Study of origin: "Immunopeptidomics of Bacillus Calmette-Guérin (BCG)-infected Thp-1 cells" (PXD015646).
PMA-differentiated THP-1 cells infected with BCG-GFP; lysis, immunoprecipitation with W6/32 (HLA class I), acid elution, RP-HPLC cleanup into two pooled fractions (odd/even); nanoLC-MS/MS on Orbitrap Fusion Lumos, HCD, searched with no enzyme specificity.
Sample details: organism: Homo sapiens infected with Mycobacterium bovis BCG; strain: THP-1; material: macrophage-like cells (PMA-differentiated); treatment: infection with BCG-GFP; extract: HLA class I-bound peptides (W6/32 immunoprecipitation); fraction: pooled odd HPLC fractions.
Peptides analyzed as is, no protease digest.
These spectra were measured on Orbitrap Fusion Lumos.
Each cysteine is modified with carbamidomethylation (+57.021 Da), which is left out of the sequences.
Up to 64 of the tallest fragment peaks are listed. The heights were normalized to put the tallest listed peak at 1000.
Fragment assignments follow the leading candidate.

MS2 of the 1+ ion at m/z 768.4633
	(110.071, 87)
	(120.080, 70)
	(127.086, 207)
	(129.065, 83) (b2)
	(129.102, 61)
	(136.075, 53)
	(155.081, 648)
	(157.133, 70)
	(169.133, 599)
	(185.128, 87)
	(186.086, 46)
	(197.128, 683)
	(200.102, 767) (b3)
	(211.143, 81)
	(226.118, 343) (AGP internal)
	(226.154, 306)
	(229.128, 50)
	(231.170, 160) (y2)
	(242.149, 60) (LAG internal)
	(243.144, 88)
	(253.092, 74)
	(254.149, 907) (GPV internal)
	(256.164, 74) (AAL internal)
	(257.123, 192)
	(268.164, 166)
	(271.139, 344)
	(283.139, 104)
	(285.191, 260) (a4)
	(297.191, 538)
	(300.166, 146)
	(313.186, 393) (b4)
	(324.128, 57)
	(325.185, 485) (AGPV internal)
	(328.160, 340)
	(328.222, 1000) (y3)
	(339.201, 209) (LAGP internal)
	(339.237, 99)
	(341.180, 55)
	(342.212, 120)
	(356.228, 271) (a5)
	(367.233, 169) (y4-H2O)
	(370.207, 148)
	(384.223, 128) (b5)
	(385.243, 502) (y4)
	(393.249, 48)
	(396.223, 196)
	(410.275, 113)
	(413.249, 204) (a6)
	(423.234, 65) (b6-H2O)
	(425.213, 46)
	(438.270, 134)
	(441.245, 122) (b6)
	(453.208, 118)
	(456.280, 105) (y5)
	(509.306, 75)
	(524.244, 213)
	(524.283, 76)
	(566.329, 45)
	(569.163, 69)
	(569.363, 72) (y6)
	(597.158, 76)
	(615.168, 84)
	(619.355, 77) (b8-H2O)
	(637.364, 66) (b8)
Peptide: GAALAGPVL (0.99)
Chemical formula: C35H61N9O10
Monoisotopic mass: 767.4541 Da
Intensity explained: 49%
Bond coverage: 7 of 8
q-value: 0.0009
From protein: Prosaposin (PSAP, P07602)
Residues: 12-20
Observed mass: 767.456 Da
Residues the ladder does not order: G1-A2